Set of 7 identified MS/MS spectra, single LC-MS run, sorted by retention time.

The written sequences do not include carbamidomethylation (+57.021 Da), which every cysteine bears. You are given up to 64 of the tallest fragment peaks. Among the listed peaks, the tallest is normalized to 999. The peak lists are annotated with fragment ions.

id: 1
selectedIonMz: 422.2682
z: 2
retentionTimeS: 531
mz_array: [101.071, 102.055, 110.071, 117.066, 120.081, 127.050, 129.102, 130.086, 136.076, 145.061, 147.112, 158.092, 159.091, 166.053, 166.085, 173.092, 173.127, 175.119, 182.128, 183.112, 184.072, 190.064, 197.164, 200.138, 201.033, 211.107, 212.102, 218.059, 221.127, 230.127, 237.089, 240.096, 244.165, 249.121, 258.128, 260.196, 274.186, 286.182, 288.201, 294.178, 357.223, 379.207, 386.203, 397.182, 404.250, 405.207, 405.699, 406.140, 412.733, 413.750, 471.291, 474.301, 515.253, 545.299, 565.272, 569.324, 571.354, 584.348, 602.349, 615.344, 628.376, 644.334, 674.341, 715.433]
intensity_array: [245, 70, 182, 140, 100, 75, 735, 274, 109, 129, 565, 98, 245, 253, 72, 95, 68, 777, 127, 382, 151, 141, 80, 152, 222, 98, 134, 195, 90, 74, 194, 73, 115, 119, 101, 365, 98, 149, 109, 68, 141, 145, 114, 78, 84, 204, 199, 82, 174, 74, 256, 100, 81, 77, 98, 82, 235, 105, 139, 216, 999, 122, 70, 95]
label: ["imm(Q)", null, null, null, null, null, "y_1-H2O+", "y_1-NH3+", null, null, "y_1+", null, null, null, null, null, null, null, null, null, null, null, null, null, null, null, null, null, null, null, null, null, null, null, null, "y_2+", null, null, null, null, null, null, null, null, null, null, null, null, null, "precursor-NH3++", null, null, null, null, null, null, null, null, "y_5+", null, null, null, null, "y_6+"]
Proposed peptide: KLVQDIK
How sure: probable, 90%
Not ruled out: none in contention
Stretches of unproven order: V3-D5

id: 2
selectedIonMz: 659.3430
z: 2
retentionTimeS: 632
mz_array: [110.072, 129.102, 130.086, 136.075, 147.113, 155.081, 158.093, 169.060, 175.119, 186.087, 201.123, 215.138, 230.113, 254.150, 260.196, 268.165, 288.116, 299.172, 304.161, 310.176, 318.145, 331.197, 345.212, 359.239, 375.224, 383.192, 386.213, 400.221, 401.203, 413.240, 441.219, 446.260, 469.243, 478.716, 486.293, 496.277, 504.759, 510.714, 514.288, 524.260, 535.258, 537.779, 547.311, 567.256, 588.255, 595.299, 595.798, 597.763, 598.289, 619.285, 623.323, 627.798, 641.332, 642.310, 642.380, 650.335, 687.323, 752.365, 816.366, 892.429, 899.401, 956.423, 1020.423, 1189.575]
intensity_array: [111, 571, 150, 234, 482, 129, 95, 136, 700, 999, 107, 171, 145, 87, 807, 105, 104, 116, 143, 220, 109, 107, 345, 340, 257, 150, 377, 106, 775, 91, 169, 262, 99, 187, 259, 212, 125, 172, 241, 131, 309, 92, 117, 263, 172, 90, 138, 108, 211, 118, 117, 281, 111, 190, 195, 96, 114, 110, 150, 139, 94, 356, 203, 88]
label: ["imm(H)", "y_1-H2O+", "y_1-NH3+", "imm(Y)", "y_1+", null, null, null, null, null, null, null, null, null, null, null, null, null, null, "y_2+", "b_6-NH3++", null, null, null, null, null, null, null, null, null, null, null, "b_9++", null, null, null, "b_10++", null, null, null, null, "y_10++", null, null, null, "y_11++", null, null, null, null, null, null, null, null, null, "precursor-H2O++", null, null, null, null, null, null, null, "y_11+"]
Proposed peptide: KDAAEHTLAAYK
How sure: probable, 90%
Not ruled out: none in contention
Stretches of unproven order: A3-A9

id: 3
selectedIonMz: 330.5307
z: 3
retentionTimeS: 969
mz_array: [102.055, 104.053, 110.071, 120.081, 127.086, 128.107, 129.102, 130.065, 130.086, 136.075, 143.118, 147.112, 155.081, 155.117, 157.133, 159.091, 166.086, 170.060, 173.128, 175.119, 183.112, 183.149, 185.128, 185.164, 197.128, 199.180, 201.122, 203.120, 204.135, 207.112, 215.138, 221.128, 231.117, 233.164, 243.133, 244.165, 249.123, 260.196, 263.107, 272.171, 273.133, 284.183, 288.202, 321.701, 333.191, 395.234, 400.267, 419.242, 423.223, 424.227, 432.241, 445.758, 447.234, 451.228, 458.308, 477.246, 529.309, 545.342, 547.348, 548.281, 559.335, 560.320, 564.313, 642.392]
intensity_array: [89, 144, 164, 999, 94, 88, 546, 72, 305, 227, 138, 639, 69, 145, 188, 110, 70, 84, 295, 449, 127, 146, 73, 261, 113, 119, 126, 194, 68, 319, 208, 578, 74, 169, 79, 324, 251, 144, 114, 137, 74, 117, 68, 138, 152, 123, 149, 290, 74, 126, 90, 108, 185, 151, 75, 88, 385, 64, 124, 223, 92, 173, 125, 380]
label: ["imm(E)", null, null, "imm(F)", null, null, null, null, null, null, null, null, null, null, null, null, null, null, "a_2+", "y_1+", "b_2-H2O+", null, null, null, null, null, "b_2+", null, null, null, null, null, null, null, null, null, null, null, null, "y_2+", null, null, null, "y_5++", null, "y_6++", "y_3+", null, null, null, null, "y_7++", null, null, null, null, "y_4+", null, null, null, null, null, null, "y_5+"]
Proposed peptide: VTFIEKPR
How sure: confident, 99%
Not ruled out: none in contention
Stretches of unproven order: none

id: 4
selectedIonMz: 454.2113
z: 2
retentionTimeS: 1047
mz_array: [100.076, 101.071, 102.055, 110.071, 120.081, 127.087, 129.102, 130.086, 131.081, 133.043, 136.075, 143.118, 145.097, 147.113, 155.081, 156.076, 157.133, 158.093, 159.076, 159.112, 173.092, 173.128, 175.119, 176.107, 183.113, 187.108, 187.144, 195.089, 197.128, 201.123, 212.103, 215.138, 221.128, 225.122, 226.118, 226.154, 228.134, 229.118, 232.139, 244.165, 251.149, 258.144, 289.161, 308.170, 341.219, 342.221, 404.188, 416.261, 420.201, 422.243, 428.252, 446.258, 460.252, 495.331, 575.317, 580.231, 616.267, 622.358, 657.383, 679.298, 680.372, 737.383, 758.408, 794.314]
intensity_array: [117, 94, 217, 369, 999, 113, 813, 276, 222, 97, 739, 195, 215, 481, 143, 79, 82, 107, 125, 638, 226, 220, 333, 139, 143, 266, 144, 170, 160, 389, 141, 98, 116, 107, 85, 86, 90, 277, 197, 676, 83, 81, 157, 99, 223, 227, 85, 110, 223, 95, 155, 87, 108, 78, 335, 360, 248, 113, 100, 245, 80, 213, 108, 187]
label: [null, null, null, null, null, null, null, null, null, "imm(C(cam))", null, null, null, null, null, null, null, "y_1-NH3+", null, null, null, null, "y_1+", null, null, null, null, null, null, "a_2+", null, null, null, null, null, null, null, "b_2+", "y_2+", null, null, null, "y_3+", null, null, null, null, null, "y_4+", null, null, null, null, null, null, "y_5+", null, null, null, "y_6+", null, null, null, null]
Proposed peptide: LDVCMGGR
How sure: confident, 99%
Not ruled out: none in contention
Stretches of unproven order: L1-D2

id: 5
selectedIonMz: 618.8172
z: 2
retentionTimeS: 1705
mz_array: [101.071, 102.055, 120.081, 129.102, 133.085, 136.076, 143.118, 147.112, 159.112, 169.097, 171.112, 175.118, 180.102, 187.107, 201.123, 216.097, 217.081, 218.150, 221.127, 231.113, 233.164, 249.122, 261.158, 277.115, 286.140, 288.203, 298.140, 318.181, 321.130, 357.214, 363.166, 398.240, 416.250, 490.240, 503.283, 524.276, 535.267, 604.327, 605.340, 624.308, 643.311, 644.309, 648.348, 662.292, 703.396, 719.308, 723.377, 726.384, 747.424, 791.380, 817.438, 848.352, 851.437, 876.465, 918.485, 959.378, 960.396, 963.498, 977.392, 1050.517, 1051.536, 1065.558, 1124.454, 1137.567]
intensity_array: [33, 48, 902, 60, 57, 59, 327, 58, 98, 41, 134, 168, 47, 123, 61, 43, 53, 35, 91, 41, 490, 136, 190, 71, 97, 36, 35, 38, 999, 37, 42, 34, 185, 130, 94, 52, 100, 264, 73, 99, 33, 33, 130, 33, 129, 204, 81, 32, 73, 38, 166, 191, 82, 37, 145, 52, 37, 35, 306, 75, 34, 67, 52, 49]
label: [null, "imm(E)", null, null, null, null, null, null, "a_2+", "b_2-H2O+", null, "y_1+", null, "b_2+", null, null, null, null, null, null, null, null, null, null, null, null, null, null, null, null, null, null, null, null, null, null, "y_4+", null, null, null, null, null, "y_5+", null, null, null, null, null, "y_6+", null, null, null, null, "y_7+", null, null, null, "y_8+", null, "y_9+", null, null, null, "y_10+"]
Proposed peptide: VSSSEVLSLCR
How sure: probable, 90%
Not ruled out: none in contention
Protein match: (thale cress) hypothetical protein (At5g61220, A0A384KR66) | Protein positions: 2-12 | Stretches of unproven order: S8-C10
Another precursor seems to contribute: GIFTNVTSPTAK, 2+, precursor 618.33. Ions: y_1+ 147.11, b_2+ 171.11, y_2+ 218.15, b_3+ 318.18, y_4+ 416.25, y_5+ 503.28, y_6+ 604.33, y_7+ 703.40, y_8+ 817.44, y_9+ 918.49, y_10+ 1065.56

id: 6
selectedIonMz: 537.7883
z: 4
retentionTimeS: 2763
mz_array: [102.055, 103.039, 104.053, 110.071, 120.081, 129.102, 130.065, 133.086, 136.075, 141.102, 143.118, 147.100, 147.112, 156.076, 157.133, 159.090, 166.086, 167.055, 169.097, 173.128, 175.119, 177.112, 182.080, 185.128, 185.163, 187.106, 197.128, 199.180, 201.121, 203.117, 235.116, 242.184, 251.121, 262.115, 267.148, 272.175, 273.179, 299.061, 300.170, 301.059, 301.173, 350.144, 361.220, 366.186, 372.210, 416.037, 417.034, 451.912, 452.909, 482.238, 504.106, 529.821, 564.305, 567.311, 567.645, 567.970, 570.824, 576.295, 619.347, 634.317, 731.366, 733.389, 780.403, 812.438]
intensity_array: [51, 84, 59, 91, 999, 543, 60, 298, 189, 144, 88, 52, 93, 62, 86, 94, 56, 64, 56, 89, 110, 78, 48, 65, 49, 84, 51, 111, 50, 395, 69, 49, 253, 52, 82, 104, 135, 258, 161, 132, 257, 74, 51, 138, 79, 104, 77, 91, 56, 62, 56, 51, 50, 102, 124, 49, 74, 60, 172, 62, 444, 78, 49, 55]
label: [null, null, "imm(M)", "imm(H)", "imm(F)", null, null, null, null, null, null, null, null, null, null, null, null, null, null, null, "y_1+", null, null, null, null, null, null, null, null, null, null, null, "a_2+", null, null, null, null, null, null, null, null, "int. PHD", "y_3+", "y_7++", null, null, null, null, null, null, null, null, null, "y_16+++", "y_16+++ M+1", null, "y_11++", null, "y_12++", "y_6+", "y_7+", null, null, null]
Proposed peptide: FMGIPHDLPPALKPGTDVSR
How sure: probable, 90%
Not ruled out: none in contention
Stretches of unproven order: F1-I4, P5-L8, P10-K13, G15-D17, V18-S19

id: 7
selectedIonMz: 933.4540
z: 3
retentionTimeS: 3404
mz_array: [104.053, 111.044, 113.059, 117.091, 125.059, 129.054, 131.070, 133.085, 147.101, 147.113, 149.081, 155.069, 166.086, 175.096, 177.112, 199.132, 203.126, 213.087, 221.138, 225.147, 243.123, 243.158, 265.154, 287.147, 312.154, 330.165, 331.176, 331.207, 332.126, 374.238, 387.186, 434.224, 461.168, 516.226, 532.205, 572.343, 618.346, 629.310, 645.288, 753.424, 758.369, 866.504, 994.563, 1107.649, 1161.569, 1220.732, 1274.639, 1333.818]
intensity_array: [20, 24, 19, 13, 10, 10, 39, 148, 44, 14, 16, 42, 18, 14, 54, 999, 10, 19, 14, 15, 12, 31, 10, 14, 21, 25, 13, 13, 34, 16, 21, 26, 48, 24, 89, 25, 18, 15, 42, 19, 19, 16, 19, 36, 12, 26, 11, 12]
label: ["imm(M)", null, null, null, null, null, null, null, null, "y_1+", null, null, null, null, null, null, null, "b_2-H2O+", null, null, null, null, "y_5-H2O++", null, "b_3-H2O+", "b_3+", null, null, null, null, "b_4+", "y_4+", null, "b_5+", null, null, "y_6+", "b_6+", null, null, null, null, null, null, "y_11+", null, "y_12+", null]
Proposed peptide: (ac)-STVGELACSYAVMILEDEGIAITADK
How sure: probable, 90%
Not ruled out: none in contention
Stretches of unproven order: S1-V3, A7-I14, E16-I20, A21-I22, T23-D25

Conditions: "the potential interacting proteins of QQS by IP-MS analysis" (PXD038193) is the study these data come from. The sample originates from Arabidopsis thaliana. Digestion: trypsin. The peptide ions were fragmented by HCD; the mass spectrometer was LTQ.